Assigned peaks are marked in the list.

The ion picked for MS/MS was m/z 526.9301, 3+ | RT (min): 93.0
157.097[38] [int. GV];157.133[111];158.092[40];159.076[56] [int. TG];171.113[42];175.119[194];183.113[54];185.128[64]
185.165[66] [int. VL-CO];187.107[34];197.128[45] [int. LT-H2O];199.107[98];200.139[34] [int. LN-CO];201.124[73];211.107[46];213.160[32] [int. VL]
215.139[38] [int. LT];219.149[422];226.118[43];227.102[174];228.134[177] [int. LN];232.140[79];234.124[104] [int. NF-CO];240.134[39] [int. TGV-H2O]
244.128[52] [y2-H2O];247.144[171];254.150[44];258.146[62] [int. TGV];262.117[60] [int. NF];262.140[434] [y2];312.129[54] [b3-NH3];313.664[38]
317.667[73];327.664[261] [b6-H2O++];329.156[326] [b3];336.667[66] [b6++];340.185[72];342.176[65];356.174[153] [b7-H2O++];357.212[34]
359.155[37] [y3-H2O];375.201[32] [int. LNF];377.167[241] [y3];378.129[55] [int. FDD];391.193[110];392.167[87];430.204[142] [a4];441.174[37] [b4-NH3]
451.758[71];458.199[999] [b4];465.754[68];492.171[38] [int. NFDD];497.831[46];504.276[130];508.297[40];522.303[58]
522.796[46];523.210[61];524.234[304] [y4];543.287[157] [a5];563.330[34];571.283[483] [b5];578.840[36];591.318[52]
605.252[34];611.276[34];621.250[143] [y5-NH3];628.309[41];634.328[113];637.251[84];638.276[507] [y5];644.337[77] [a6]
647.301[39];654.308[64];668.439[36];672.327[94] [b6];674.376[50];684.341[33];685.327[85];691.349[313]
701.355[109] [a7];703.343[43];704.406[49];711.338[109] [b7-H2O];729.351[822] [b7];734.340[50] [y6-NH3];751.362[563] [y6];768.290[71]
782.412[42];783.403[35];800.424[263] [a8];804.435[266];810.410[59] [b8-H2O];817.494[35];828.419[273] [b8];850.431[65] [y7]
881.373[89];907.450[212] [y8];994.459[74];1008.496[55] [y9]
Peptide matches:
1. RGDELTGVLNFDDK | high
PTMs: none | Formula: C67H107N19O25 | Monoisotopic mass: 1577.7686 Da | Mass error: -0.1 ppm | Matched intensity: 64% | Bonds covered: 10 of 13 | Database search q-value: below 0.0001 | Protein match: Thioesterase family protein (SPO2910, Q5LPD8) | Position in protein: 40-53 | Measured neutral mass: 1577.768 Da | Order not fixed by the main ion series: R1-D3, D13-K14
Probable second peptide in the scan: LAPELPKDHIIIMNMC(cam)GR (4+), giving 175.12 y1, 185.13 b2, 232.14 y2, 392.17 y3, 523.21 y4, 637.25 y5, 768.29 y6, 881.37 y7, 994.46 y8

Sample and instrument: Species listed for the study: Alteromonas macleodii and Ruegeria pomeroyi DSS-3. Experimental condition: strain: DSS-3; material: cells; medium: acetate. Protein digestion was performed with trypsin. Tandem mass spectra were obtained on Orbitrap Fusion.